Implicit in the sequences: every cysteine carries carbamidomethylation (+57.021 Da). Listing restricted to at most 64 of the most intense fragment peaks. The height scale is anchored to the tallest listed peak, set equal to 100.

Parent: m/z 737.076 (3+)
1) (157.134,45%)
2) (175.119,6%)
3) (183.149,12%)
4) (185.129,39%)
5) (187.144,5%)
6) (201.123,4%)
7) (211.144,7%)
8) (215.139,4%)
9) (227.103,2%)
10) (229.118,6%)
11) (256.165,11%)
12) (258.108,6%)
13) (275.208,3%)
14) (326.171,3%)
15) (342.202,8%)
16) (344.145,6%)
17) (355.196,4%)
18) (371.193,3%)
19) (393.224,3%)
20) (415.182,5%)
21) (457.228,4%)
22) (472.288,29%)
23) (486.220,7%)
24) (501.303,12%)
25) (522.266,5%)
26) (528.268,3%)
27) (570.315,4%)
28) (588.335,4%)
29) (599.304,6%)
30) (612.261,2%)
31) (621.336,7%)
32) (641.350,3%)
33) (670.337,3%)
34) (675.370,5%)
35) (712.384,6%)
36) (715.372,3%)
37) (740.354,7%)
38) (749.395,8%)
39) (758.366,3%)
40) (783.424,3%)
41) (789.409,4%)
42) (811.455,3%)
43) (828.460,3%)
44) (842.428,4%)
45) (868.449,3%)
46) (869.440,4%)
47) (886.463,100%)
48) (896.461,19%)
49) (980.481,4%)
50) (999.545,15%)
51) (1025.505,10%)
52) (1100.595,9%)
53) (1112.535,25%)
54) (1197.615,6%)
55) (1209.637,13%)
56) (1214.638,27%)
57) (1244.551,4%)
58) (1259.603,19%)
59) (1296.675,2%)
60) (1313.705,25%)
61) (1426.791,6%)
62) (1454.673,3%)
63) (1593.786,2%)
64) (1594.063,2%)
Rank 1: ALAADLDLLVNTIPNSSPEKK, probability 0.99
Modifications: none
Theoretical neutral mass: 2208.2002 Da
Matched intensity: 66%
Bonds covered: 14 of 20
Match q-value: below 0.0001
Source protein: UTP--glucose-1-phosphate uridylyltransferase (A0A3Q0KM39)
Position in protein: 20-40
Residues the ladder does not order: A1-L2, A4-D7, P18-E19
Peak labels:
m/z 275.208: y2
m/z 501.303: y4
m/z 588.335: y5
m/z 675.370: y6
m/z 789.409: y7
m/z 886.463: y8
m/z 999.545: y9
m/z 1100.595: y10
m/z 1214.638: y11
m/z 1313.705: y12
m/z 1426.791: y13
m/z 185.129: b2
m/z 256.165: b3
m/z 670.337: b7
m/z 783.424: b8
m/z 868.449: y8-H2O
m/z 869.440: y8-NH3
m/z 1197.615: y11-NH3
m/z 599.304: y11-NH3²⁺
m/z 1296.675: y12-NH3
m/z 157.134: a2
m/z 183.149: internal-IP-CO
m/z 187.144: internal-TI-CO
m/z 201.123: internal-DL-CO
m/z 211.144: internal-IP
m/z 215.139: internal-TI
m/z 227.103: internal-PE
m/z 229.118: internal-DL
m/z 258.108: internal-AAD
m/z 342.202: internal-LDL
m/z 344.145: internal-DLD
m/z 355.196: internal-PEK
m/z 371.193: internal-LAAD
m/z 415.182: internal-ADLD
m/z 457.228: internal-DLDL
m/z 612.261: internal-PNSSPE
Another precursor seems to contribute: IAVPIFACQPHFLGADPSIR (3+), giving y1 175.119, y4 472.288, y7 715.372, y8 828.460, y11 1209.637

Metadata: The sample analysed here came from Schistosoma mansoni. Conditions of this sample: material: esophageal fragment; time: adult, 45 days after mouse infection. Peptides were produced with trypsin as the protease.